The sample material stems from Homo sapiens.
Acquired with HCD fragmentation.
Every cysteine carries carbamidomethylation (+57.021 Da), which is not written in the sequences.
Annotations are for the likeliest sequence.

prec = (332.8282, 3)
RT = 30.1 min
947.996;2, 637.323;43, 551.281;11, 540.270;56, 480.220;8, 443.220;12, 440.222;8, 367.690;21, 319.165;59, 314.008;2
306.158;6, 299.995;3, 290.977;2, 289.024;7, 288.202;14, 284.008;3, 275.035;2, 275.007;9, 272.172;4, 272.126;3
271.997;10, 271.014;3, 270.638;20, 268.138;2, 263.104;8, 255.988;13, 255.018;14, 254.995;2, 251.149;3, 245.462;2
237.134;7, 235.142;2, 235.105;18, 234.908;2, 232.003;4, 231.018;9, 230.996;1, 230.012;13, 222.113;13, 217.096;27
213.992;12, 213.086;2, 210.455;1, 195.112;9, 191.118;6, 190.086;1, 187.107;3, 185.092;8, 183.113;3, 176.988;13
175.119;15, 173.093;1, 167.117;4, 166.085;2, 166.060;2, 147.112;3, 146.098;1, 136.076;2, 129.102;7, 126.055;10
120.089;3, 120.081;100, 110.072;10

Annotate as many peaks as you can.
y1 (175.119), y2 (306.158), y3 (443.220), y3(2+) (222.113), y4 (540.270), y4(2+) (270.638), y5 (637.323), y5(2+) (319.165), y6(2+) (367.690), y6(3+) (245.462), b2 (263.104), a2 (235.105), int. PP-CO (167.117), int. DP-CO (185.092), int. PP (195.112), int. DP (213.086), imm(H) (110.072), imm(F) (120.081)

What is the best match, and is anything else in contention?
FDPPPHMR (confidence 0.99)